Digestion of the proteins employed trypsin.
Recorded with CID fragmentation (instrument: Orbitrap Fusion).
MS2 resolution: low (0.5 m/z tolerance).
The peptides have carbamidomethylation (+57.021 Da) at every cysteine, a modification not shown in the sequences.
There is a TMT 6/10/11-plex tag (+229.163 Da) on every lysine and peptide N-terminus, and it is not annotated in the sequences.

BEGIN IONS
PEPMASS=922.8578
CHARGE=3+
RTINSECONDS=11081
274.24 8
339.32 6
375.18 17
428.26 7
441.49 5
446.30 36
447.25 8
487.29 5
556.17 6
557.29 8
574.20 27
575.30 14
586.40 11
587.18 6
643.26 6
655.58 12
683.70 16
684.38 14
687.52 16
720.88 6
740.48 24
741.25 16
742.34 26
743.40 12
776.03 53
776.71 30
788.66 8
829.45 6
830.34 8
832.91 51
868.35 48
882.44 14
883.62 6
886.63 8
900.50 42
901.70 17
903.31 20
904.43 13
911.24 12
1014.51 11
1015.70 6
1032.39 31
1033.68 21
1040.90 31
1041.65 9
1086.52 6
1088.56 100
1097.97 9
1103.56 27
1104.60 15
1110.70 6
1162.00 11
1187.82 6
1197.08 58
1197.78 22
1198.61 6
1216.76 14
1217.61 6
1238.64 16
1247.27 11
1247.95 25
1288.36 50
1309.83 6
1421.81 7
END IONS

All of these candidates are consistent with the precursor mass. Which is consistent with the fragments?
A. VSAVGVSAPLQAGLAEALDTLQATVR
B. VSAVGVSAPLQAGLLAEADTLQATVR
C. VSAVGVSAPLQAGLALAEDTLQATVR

VSAVGVSAPLQAGLALAEDTLQATVR (C). The b and y ion matches total 17 for A, 17 for B and 19 for C.

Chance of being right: 99%
Peak assignments:
m/z 274.24: y2
m/z 375.18: y3
m/z 428.26: y4-H2O
m/z 446.30: y4
m/z 447.25: y4 13C
m/z 487.29: b3
m/z 556.17: y5-H2O
m/z 557.29: y5-NH3
m/z 574.20: y5
m/z 586.40: b4
m/z 643.26: b5
m/z 655.58: b12²⁺
m/z 683.70: b13²⁺
m/z 687.52: y6
m/z 740.48: b14²⁺
m/z 742.34: b6
m/z 743.40: b6 13C
m/z 776.03: b15²⁺
m/z 829.45: b7
m/z 832.91: b16²⁺
m/z 868.35: b17²⁺
m/z 882.44: b8-H2O
m/z 883.62: b8-H2O 13C
m/z 900.50: b8
m/z 903.31: y8
m/z 904.43: y8 13C
m/z 1014.51: y9-H2O
m/z 1015.70: y9-H2O 13C
m/z 1032.39: y9
m/z 1040.90: b20²⁺
m/z 1086.52: y10-NH3
m/z 1103.56: y10
m/z 1104.60: y10 13C
m/z 1110.70: b10
m/z 1187.82: b23-H2O²⁺
m/z 1197.08: b23²⁺
m/z 1216.76: y11
m/z 1217.61: y11 13C
m/z 1238.64: b11
m/z 1247.27: b24²⁺
m/z 1309.83: b12